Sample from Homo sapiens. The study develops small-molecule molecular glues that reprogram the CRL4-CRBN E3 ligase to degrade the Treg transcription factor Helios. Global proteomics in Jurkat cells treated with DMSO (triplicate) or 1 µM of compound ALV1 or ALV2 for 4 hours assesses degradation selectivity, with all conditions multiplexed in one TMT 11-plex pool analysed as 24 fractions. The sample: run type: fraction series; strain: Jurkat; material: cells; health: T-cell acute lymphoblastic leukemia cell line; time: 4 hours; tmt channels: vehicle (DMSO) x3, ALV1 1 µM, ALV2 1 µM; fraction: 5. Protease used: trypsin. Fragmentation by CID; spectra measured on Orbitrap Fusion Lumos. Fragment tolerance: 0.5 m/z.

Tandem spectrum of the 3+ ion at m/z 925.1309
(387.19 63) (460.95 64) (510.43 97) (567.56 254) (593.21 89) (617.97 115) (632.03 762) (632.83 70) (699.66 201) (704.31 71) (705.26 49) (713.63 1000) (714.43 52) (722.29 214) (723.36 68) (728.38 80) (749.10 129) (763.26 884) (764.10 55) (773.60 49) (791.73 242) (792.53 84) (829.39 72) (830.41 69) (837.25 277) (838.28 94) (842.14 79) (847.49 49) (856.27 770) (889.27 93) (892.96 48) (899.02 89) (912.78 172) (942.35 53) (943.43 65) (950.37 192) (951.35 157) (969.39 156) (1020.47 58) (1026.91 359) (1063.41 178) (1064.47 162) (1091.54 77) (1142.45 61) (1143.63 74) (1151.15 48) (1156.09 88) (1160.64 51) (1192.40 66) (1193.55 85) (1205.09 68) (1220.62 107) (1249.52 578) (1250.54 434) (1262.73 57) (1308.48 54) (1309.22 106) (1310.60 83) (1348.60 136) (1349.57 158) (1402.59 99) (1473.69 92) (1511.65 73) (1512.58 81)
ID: (tmt)-K(tmt)GEFVNEYVGELIDEEEC(cam)R, 99%
Modified residues: a TMT 6/10/11-plex tag on the N-terminus, a TMT 6/10/11-plex tag on K1 and carbamidomethylation on C18
Mass error: +1.0 ppm
Intensity explained: 72%
Measured neutral mass: 2772.371 Da
Order not fixed by the main ion series: K1-E3, E17-R19
Fragment annotation:
* 713.63 = b8^2
* 763.26 = b9^2
* 856.27 = b11^2
* 632.03 = b7^2
* 1249.52 = y10
* 1250.54 = y10 iso1
* 1026.91 = b14^2
* 837.25 = y6
* 567.56 = b6^2
* 791.73 = b10^2
* 722.29 = y5
* 950.37 = y7
* 1063.41 = y8
* 912.78 = b12^2
* 969.39 = b13^2
* 1348.60 = y11
* 510.43 = b5^2
* 838.28 = y6 iso1
* 593.21 = y4
* 1156.09 = b16^2
* 1512.58 = y12 iso1
* 1091.54 = b15^2
* 1511.65 = y12
* 704.31 = y5-H2O
* 723.36 = y5 iso1
* 1192.40 = y9
* 460.95 = b4^2
* 387.19 = b3^2
* 1262.73 = b7
* 773.60 = b3